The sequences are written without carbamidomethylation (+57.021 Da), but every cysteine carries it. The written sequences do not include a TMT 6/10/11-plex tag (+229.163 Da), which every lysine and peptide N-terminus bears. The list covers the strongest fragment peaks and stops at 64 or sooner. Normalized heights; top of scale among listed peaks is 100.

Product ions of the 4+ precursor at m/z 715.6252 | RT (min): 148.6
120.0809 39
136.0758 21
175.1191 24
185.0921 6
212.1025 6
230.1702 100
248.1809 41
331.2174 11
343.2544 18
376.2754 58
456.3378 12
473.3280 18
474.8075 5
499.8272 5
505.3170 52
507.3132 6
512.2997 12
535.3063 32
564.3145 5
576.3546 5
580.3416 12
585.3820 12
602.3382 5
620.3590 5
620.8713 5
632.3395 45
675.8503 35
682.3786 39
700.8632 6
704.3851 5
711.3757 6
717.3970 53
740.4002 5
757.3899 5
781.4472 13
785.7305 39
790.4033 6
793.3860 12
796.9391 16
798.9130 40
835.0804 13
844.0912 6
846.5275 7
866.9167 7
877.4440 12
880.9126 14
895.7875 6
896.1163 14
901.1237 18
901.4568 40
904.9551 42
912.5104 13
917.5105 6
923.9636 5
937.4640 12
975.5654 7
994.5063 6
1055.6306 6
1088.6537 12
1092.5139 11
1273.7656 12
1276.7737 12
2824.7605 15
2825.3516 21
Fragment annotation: 120.08 imm F, 136.08 imm Y, 230.17 intact tag, 331.22 b1, 376.28 y1, 505.32 y2, 507.31 a3, 535.31 b3, 602.34 y3-H2O, 632.34 b9 2+, 675.85 b10 2+, 682.38 b4, 711.38 prec-NH3 4+, 717.40 y4, 757.39 b11 2+, 781.45 b5, 785.73 b18 3+, 790.40 y11-NH3 2+, 798.91 y11 2+, 880.91 b13 2+, 904.96 y13 2+, 937.46 b14 2+
Peptide call: TGFFVNRPDSYCSILRPDEK (high)
Calculated monoisotopic mass: 2858.4791 Da
Matched intensity: 58%
Backbone bonds with an ion: 13 of 19
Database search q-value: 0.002
Taxon: Homo sapiens

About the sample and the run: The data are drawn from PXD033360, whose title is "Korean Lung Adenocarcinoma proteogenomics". The material is from Homo sapiens. Experimental condition: material: lung tissue; clinical group: never-smoker lung adenocarcinoma without EGFR or ALK alteration; extract: tryptic peptides, high-pH reversed-phase fraction, global proteome; fraction: 14. Proteins were proteolysed with trypsin. Acquisition: HCD on Q Exactive.